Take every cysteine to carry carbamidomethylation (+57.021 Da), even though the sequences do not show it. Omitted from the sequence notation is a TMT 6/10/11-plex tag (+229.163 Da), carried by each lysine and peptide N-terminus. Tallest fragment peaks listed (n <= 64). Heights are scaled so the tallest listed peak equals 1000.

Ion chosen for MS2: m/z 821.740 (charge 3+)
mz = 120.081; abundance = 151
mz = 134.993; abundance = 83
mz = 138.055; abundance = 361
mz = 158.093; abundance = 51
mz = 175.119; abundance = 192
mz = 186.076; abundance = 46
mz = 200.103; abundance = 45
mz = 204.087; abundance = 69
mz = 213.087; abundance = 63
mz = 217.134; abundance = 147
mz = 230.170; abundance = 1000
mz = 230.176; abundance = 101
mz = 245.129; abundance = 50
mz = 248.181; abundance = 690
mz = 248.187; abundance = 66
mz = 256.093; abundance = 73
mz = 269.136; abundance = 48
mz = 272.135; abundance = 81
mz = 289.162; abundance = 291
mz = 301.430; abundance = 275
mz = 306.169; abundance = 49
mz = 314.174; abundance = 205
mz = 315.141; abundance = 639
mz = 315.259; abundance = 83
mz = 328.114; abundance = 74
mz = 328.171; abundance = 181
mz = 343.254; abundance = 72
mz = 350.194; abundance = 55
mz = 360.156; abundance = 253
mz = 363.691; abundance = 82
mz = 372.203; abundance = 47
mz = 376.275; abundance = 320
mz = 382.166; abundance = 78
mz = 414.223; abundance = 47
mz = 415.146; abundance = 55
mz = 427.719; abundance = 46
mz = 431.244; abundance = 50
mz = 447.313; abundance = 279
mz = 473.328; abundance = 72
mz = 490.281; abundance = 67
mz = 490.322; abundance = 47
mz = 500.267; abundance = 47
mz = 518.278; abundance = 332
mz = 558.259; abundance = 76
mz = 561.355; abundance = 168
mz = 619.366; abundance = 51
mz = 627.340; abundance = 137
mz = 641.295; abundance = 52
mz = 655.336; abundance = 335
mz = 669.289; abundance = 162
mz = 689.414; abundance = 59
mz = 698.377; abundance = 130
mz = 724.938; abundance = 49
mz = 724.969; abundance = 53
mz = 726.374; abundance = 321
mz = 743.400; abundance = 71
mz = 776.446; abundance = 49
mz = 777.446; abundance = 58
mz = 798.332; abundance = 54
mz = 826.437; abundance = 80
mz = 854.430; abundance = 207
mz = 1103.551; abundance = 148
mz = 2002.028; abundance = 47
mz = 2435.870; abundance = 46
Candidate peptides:
1) SNSHAQPFDFPDDSQNAK [99%]
Modified residues: only the fixed ones | Molecular formula: C101[13C]8H161N27[15N]2O36 | Calculated mass: 2462.1868 Da | Share of listed intensity explained: 49% | Bond coverage: 11 of 17 | Taxon: Mus musculus | Neutral mass: 2462.198 Da | Order not shown by the fragments: S1-N2, P7-F10, P11-D13
Explained peaks:
Imm-F 120.081
intact tag 230.170
int PDD 328.114
b_4²⁺ 328.171
int PFD 360.156
b_5²⁺ 363.691
y_1 376.275
b_2-NH3 414.223
int PDDS 415.146
b_6²⁺ 427.719
b_2 431.244
y_2 447.313
a_3 490.281
b_3-H2O 500.267
b_3 518.278
y_3 561.355
a_4 627.340
b_4 655.336
y_4 689.414
a_5 698.377
b_5 726.374
y_5 776.446
a_6 826.437
b_6 854.430
y_8 1103.551

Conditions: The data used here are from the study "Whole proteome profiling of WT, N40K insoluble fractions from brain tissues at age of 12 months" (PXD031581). The biological source of the sample is Mus musculus. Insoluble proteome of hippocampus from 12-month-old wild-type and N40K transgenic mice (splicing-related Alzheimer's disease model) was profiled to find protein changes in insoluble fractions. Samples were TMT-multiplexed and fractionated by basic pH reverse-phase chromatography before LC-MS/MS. Sample conditions: run type: fraction series; material: hippocampus; time: 12 months of age; extract: RIPA-insoluble fraction (8 M urea, 2% SDS); tmt mix: wild type and N40K transgenic; fraction: 33. The proteins were cleaved with trypsin. Fragmentation was carried out by HCD, with Q Exactive HF as the instrument.